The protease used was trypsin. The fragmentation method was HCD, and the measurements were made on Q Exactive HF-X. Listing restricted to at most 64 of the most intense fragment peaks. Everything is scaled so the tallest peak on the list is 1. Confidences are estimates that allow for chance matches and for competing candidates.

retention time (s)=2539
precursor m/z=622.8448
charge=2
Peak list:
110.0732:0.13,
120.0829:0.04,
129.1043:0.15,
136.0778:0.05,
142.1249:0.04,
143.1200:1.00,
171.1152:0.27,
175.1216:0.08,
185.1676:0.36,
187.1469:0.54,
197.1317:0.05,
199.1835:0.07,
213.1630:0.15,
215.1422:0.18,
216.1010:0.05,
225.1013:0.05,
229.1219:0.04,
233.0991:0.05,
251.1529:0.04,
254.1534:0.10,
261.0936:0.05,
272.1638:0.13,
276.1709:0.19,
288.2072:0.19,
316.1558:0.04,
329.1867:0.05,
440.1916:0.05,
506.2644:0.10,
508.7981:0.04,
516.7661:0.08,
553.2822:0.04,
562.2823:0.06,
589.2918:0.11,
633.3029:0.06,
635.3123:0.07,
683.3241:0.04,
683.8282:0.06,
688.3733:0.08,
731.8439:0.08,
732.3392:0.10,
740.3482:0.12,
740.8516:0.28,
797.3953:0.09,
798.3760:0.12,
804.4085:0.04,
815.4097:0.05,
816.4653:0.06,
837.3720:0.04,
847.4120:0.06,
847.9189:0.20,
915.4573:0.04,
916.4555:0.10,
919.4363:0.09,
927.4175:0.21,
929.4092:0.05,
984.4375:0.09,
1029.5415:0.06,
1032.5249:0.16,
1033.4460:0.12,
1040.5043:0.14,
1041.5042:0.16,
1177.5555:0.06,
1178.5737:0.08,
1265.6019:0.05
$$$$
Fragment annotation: y1 (175.1216), y4 (562.2823), y6 (804.4085), y7 (919.4363), y8 (1032.5249), y8^2 (516.7661), b2 (213.1630), a2 (185.1676), H immonium (110.0732), Y immonium (136.0778)
Proposed peptides:
1. VILDELHSYR, probability 99%
Modified residues: none
Molecular formula: C56H89N15O17
Calculated monoisotopic mass: 1243.6561 Da
Share of listed intensity explained: 16%
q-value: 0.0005
Further peaks fit a co-eluting peptide: GITINTSHIEYETETR/3 at m/z 621.98, with b2 (171.1152), b3 (272.1638), y2 (276.1709), y4 (506.2644), y5 (635.3123), y6 (798.3760), y7 (927.4175), y8 (1040.5043)